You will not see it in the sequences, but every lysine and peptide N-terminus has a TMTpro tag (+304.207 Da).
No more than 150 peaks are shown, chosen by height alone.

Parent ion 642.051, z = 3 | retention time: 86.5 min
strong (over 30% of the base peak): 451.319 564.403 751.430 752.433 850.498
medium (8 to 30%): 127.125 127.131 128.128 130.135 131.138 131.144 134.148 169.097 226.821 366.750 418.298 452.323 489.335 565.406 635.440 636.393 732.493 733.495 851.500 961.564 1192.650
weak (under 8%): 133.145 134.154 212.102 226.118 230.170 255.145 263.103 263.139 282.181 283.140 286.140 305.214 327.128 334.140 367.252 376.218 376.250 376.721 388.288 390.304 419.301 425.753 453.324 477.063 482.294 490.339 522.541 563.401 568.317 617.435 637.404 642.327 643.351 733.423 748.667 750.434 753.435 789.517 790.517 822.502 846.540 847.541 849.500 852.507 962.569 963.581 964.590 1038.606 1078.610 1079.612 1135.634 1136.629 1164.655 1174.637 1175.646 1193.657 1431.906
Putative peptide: LAFDVIN(+0.98)GGPALK
Probability: 99%
Runners-up: none
Modifications: deamidation on N7; Chemical formula: C77[13C]14H148N16[15N]4O24; Calculated mass: 1923.1326 Da; Bonds covered: 11 of 12; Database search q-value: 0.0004; From protein: Putative membrane protein (Bd0152, Q6MRD6); Measured neutral mass: 1923.131 Da; Order not fixed by the main ion series: F3-D4
Peak assignments: reporter 127.125, reporter 127.131, reporter 128.128, reporter 130.135, reporter 131.138, reporter 131.144, reporter 133.145, reporter 134.148, reporter 134.154, int(PA) 169.097, int(GGP) 212.102, int(GPA) 226.118, int(FD) 263.103, int(PAL) 282.181, int(GGPA) 283.140, int(IN(+0.98)G) 286.140, tag ion 305.214, int(N(+0.98)GGP) 327.128, int(AFD) 334.140, y4^2+ 366.750, y4^2+ iso1 367.252, a1 390.304, b1 418.298, b1 iso1 419.301, y1 451.319, y1 iso1 452.323, y1 iso2 453.324, b2 489.335, b2 iso1 490.339, y2 564.403, y2 iso1 565.406, y3 635.440, y4 732.493, b4-H2O 733.423, y4 iso1 733.495, b4 751.430, b4 iso1 752.433, b4 iso2 753.435, y5 789.517, y5 iso1 790.517, a5 822.502, y6 846.540, y6 iso1 847.541, b5 850.498, b5 iso1 851.500, b5 iso2 852.507, y7 961.564, prec^2+ 962.569, b6 963.581, b6 iso1 964.590, b7 1078.610, b7 iso1 1079.612, b8 1135.634, b8 iso1 1136.629, a9 1164.655, b9-H2O 1174.637, b9-H2O iso1 1175.646, b9 1192.650, b9 iso1 1193.657

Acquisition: The enzyme used for digestion was trypsin. MS instrument: Orbitrap Fusion Lumos.